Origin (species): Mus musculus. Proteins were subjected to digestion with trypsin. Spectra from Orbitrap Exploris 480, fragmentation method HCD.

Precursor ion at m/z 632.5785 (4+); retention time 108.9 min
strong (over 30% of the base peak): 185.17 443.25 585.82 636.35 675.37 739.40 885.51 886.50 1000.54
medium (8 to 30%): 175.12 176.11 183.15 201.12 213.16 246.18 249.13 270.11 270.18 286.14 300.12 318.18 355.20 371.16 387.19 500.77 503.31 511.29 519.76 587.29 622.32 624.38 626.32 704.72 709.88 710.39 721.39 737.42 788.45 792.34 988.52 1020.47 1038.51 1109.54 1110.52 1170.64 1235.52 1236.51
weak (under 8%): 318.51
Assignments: 246.18 [y2], 675.37 [y6], 788.45 [y7], 885.51 [y8], 443.25 [y8++], 1000.54 [y9], 500.77 [y9++], 1170.64 [y11], 585.82 [y11++], 636.35 [y12++], 709.88 [y13++], 270.11 [b3], 511.29 [b5], 626.32 [b6], 739.40 [b7], 1038.51 [b10], 519.76 [b10++], 1109.54 [b11], 721.39 [b7-H2O], 249.13 [internal FT], 286.14 [internal GLD], 300.12 [internal PSD], 371.16 [internal PSDA], 387.19 [internal TGLD], 710.39 [y13++ M+1]
Candidates:
1. N(+0.98)GPLKDIPSDAFTGLDPLGDKEVK - strong, 95%
PTMs: deamidation on N1
Elemental formula: C112H179N27O39
Monoisotopic mass: 2526.2853 Da
Bonds covered: 13 of 23
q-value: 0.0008
Source protein: Disabled homolog 2 (Dab2, P98078)
Residues: 624-647
Protein's organism: Mus musculus
Precursor neutral mass: 2526.285 Da